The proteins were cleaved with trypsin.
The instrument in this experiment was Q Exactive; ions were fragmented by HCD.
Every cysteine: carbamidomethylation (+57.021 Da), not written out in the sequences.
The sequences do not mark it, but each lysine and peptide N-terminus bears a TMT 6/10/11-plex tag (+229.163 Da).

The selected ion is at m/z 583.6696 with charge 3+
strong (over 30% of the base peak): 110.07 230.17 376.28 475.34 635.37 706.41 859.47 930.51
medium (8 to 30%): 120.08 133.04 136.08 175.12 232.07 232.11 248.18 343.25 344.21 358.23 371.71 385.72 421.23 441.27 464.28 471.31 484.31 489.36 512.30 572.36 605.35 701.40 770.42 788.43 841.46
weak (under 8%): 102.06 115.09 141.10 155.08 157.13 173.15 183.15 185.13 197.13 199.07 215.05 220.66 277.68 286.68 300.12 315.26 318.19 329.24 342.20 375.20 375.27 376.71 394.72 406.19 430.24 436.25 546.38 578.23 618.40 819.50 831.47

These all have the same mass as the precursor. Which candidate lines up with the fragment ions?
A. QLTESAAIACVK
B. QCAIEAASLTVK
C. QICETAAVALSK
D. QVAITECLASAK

QLTESAAIACVK, candidate A. Matched b and y ion counts: 13 for A, 3 for B, 3 for C and 2 for D.

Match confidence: 0.99
Peak assignments:
376.28,y1+
230.17,cleaved tag
930.51,b7+
635.37,y3+
475.34,y2+
706.41,y4+
859.47,b6+
788.43,b5+
770.42,b5-H2O+
701.40,b4+
471.31,b2+
358.23,b1+
572.36,b3+
133.04,imm C(cam)
841.46,b6-H2O+
232.07,int AC
102.06,imm E
157.13,int AI-CO
831.47,a6+
819.50,y5+
185.13,int AI
318.19,y3++